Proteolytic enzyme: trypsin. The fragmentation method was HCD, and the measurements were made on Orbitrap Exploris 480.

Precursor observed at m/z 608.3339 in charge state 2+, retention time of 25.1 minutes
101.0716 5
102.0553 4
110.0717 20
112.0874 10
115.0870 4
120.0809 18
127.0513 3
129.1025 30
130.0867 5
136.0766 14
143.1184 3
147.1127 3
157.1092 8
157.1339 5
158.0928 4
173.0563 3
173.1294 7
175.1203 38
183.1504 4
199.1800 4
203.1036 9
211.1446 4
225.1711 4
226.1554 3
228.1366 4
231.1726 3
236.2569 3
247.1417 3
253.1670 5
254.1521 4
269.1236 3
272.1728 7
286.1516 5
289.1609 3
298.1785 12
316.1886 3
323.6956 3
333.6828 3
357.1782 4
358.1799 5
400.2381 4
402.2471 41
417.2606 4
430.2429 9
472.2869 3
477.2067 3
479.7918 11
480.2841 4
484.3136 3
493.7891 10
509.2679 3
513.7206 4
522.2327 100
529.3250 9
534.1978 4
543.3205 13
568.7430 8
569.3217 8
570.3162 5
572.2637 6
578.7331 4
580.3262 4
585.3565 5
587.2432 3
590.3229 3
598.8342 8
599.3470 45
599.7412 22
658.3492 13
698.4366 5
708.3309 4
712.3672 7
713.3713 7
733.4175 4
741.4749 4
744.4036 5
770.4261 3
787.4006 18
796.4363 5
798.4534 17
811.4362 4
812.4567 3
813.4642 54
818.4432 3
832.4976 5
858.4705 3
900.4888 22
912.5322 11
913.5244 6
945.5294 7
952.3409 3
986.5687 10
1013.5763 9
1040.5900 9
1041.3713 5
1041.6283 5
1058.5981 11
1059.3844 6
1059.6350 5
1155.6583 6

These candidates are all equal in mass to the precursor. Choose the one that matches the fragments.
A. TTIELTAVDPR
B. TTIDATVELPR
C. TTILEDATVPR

It's C: TTILEDATVPR. Tally of matched b and y ions: 7 for A, 6 for B and 10 for C.

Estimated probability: 0.99
Annotation:
- y1 +R, 175.1203
- y2 +P, 272.1728
- y4 +TV, 472.2869
- y5 +A, 543.3205
- y6 +D, 658.3492
- y7 +E, 787.4006
- y8 +L, 900.4888
- y9 +I, 1013.5763
- b2 +TT, 203.1036
- b3 +I, 316.1886
- y1-H2O, 157.1092
- y1-NH3, 158.0928
- b3-H2O, 298.1785
- Imm-E, 102.0553
- Imm-R-NH3, 112.0874